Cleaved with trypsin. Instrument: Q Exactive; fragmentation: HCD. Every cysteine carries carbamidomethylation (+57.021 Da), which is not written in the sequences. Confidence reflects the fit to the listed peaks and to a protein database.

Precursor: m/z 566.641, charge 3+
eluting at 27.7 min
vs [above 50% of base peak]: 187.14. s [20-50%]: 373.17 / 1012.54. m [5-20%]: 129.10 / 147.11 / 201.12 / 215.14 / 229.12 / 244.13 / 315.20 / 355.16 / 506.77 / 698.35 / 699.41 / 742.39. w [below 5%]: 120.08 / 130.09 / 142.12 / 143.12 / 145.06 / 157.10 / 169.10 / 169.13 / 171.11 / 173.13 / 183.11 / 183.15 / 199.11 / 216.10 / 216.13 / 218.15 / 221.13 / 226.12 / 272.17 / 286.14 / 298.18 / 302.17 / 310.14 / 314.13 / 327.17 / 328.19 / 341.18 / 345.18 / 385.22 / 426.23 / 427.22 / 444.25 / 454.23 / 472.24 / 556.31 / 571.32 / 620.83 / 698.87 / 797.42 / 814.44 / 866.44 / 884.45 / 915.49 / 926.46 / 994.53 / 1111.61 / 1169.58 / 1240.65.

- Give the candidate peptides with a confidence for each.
  1. TISGVEVPTDLRDPAK	0.99

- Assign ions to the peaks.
  187.14  a2
1012.54  y9
373.17  internal-SGVE
315.20  y3
215.14  b2
244.13  internal-SGV
506.77  y9^2
699.41  y6
698.35  internal-PTDLRD
229.12  internal-VE
129.10  y1-H2O
742.39  y14^2
147.11  y1
201.12  y2-NH3
199.11  internal-PT
286.14  internal-GVE
157.10  internal-GV
130.09  y1-NH3
1111.61  y10
556.31  y10^2
994.53  y9-H2O
427.22  internal-EVPT
226.12  internal-SGV-H2O
385.22  internal-DLR
218.15  y2
915.49  y8
298.18  y3-NH3
620.83  y11^2
314.13  internal-PTD
1240.65  y11
797.42  y7-NH3
814.44  y7
145.06  internal-SG
302.17  b3
169.10  internal-PA
341.18  b4-H2O
328.19  internal-VEV
171.11  internal-PT-CO
698.87  y13^2

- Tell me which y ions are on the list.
  y1, y2, y3, y6, y7, y8, y9, y10, y11, y13 and y14.

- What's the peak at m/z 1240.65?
  The peak at m/z 1240.65 is the ion y11, which here means the last 11 residues (EVPTDLRDPAK), charge 1+.

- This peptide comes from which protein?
  Membrane protein (VSAL_II0322, B6EQU8), residues 261 to 276.